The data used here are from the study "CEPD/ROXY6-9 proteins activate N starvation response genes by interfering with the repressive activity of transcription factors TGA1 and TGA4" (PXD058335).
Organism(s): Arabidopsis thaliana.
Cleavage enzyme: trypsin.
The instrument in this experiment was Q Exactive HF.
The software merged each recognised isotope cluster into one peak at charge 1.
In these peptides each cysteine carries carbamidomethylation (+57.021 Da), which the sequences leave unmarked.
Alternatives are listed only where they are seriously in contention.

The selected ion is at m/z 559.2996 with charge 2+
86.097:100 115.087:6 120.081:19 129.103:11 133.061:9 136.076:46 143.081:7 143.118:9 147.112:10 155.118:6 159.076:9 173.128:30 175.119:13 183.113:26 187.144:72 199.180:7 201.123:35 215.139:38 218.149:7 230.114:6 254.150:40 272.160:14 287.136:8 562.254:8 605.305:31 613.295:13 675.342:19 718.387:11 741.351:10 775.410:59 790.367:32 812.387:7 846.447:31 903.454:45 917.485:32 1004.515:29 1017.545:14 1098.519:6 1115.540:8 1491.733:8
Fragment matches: 147.112 [y1]; 218.149 [y2]; 605.305 [y5]; 718.387 [y6]; 775.410 [y7]; 846.447 [y8]; 917.485 [y9]; 1004.515 [y10]; 201.123 [b2]; 272.160 [b3]; 129.103 [y1-H2O]; 183.113 [b2-H2O]; 254.150 [b3-H2O]; 173.128 [a2]; 115.087 [int(AA-CO)]; 143.081 [int(AA)]; 159.076 [int(SA)]; 230.114 [int(SAA)]; 287.136 [int(SAAG)]; 86.097 [immonium L/I]
Interpretation: LSAAGISNWAK
Estimated probability: 90%
Modifications: none
Matched intensity: 56%
Cleavages seen: 8 of 10
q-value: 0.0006
Observed mass: 1116.585 Da
Residues whose order the peaks leave open: S7-W9